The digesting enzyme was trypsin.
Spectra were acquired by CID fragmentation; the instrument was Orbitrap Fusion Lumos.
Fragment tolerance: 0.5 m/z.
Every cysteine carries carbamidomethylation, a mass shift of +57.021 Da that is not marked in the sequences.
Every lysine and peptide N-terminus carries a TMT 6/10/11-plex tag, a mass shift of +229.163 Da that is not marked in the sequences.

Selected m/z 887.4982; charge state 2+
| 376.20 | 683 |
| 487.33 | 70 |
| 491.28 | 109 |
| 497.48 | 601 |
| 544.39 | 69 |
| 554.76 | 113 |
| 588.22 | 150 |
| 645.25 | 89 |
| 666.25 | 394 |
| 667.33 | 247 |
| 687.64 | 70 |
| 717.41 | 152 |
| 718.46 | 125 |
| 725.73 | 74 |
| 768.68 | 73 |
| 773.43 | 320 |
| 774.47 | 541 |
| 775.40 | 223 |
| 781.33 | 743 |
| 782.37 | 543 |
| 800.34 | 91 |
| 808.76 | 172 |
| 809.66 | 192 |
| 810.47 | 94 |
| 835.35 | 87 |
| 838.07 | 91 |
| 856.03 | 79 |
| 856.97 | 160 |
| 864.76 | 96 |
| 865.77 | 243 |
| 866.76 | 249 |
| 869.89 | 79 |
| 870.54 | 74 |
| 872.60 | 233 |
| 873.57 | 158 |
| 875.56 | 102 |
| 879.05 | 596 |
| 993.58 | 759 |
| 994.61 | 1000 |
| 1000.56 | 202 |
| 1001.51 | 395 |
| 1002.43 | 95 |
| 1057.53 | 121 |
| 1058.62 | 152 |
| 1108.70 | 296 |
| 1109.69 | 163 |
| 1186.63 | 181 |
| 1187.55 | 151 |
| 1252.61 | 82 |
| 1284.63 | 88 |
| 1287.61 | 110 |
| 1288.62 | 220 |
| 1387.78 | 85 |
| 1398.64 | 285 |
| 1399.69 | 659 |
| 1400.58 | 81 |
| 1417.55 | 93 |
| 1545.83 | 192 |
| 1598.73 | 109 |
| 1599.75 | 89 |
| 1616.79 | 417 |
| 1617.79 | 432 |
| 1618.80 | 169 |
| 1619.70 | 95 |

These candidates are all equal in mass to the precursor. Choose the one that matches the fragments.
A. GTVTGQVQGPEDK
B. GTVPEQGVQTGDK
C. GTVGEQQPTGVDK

Result: A, GTVTGQVQGPEDK. Number of matched b and y ions: 15 for A, 5 for B and 6 for C.

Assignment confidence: 99%
Peak labels: 376.20: y1, 774.47: y5, 1001.51: y7, 773.43: b6, 1398.64: b12, 872.60: b7, 775.40: y5 M+1, 1000.56: b8, 1186.63: y9, 873.57: b7 M+1, 717.41: y4, 1187.55: y9 M+1, 588.22: b4, 1057.53: b9, 1287.61: y10, 491.28: y2, 1002.43: y7 M+1, 645.25: b5, 487.33: b3